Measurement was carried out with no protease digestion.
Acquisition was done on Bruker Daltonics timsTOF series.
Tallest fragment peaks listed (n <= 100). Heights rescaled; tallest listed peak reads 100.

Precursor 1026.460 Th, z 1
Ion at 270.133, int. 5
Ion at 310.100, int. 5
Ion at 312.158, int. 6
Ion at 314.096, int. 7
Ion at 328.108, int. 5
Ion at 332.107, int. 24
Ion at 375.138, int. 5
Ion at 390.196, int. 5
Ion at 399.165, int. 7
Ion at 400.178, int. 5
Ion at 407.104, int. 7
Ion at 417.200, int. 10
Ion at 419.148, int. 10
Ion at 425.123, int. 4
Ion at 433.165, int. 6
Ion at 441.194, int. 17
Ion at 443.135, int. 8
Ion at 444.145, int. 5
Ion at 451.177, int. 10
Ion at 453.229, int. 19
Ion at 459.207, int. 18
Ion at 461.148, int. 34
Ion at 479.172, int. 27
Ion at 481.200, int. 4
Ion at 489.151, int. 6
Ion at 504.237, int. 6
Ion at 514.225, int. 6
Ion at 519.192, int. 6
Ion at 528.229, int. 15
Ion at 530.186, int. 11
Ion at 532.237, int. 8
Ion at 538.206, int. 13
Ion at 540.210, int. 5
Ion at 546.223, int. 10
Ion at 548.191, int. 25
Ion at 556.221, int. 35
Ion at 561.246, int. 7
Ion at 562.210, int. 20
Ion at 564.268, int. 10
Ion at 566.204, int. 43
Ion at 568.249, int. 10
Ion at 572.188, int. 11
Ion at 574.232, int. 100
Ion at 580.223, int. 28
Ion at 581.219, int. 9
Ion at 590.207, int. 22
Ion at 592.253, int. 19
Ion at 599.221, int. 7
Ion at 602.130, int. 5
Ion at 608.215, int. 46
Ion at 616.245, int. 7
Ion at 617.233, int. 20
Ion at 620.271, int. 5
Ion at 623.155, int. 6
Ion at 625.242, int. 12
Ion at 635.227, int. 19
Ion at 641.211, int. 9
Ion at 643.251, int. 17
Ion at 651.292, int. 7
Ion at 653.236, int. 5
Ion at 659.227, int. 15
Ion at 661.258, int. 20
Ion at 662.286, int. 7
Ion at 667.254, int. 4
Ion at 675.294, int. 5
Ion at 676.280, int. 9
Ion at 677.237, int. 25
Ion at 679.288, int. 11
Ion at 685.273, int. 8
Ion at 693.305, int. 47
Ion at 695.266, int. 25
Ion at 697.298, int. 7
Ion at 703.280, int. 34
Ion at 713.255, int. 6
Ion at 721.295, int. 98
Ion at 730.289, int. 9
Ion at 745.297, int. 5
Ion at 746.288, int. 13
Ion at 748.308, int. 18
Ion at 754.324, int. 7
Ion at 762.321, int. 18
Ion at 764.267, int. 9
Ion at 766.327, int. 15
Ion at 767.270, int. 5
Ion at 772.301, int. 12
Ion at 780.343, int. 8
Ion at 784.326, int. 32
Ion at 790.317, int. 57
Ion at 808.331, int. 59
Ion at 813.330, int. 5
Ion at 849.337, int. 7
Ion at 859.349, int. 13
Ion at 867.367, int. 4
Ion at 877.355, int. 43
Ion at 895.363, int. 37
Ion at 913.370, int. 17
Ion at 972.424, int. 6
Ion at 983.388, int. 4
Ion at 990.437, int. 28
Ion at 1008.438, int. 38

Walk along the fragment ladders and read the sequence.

Charge 1+ and m/z 1026.460 put the neutral mass of the precursor at 1025.453 Da.

y ions, from the C-terminus, starting at water plus a proton (19.018):
y? 453.229: +434.211 = a gap, not read here
y? 568.249: +115.020 = D
y? 697.298: +129.049 = E
y? 784.326: +87.028 = S
y? 913.370: +129.044 = E
From the last y ion to the intact peptide (MH+): 113.09 = L/I

b series, reading in from the N-terminus, initial value a proton (1.007):
b? 459.207: +458.200 = a gap, not read here
b? 574.232: +115.025 = D
b? 721.295: +147.063 = F
b? 808.331: +87.036 = S
b? 895.363: +87.032 = S
From the final b ion to the full peptide (MH+, water subtracted): 113.09 = L/I

IESEDFSSL is the matched peptide, and its calculated mass is 1025.455 Da. The ladders do not distinguish L from I.

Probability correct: 98%
Peak identities:
ion	m/z
y4	453.23
y5	568.25
y6	697.30
y7	784.33
y8	913.37
b4	459.21
b5	574.23
b6	721.30
b7	808.33
b8	895.36
y6-H2O	679.29
y7-H2O	766.33
b4-H2O	441.19
b5-H2O	556.22
b6-H2O	703.28
b7-H2O	790.32
b8-H2O	877.36
a6	693.31
a7	780.34
a8	867.37
p-H2O	1008.44
internal SED-H2O	314.10
internal SED	332.11
internal ESED	461.15
internal SEDF	479.17